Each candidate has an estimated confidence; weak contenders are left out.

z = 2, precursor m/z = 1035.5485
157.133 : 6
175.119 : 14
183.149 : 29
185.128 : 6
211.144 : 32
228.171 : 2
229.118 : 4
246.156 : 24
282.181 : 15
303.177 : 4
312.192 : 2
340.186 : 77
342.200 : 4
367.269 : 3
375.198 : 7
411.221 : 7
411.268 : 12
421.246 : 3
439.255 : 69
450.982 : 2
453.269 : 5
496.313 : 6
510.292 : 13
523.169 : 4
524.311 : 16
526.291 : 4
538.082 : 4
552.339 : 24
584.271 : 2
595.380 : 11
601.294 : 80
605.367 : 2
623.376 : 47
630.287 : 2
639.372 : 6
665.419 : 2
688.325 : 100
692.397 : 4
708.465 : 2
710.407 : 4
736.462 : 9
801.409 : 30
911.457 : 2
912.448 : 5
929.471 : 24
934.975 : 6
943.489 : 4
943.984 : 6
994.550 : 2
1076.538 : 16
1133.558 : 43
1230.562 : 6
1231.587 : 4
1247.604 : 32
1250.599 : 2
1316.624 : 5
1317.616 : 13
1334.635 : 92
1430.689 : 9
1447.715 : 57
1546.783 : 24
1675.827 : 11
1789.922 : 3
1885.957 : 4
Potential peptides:
1) ALPLEVISNGFQISPEEAR	0.99
Modifications: none; Formula: C92H148N24O30; Monoisotopic mass: 2069.0793 Da; Intensity explained: 92%; Backbone bonds with an ion: 16 of 18; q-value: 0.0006; Neutral mass: 2069.082 Da
Fragment matches:
157.13  a2
175.12  y1
183.15  int LP-CO
185.13  b2
211.14  int LP
229.12  int EV
246.16  y2
282.18  b3
340.19  int PLE
342.20  int LEV
375.20  y3
439.26  int PLEV
453.27  int LPLE
496.31  a5
524.31  b5
552.34  int PLEVI
584.27  y5-NH3
595.38  a6
601.29  y5
605.37  b6-H2O
623.38  b6
639.37  int PLEVIS
688.33  y6
708.47  a7
736.46  b7
801.41  y7
911.46  y8-H2O
912.45  y8-NH3
929.47  y8
934.98  y17-NH3++
943.49  y17++
943.98  y17++ iso1
994.55  b10
1076.54  y9
1133.56  y10
1247.60  y11
1316.62  y12-H2O
1317.62  y12-NH3
1334.64  y12
1430.69  y13-NH3
1447.72  y13
1546.78  y14
1675.83  y15
1885.96  y17

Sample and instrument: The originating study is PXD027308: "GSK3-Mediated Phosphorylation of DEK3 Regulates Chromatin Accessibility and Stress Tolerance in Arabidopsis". The sample originates from Arabidopsis thaliana. Experimental condition: material: seedling nuclei; time: 10 days old; genotype: DEK3 T313D-GFP (phospho-mimic); treatment: GFP immunoprecipitation; extract: anti-GFP pull-down of cross-linked nuclear extract. Protease: trypsin. Measured on Q Exactive (HCD).